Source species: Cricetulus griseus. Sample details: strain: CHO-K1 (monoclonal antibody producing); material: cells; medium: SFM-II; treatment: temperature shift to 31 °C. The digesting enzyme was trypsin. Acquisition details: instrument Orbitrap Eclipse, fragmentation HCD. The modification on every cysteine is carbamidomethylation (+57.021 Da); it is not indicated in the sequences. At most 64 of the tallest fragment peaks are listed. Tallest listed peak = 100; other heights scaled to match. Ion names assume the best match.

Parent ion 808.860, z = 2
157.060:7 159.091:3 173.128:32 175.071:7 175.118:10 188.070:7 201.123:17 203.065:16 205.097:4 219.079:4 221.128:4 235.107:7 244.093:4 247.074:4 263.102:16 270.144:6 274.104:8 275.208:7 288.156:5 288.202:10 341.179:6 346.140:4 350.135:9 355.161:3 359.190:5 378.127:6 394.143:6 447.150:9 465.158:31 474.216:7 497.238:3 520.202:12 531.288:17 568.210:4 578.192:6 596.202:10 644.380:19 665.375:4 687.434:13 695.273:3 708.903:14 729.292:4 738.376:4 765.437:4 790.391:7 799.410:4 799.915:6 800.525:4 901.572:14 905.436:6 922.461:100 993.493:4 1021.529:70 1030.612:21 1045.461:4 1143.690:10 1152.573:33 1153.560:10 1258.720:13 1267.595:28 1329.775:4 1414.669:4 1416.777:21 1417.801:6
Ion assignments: 175.118 is y1; 288.202 is y2; 531.288 is y4; 644.380 is y5; 922.461 is y7; 1021.529 is y8; 1152.573 is y9; 1267.595 is y10; 1414.669 is y11; 203.065 is b2; 350.135 is b3; 465.158 is b4; 596.202 is b5; 695.273 is b6; 905.436 is y7-NH3; 447.150 is b4-H2O; 578.192 is b5-H2O; 175.071 is a2; 568.210 is a5; 219.079 is int(DM-CO); 235.107 is int(DF-CO); 244.093 is int(NE); 247.074 is int(DM); 263.102 is int(DF); 346.140 is int(DMV); 378.127 is int(DFD); 394.143 is int(FDM)
Peptide: SDFDMVDYLNELR (prob. 99%)
Matched intensity: 59%
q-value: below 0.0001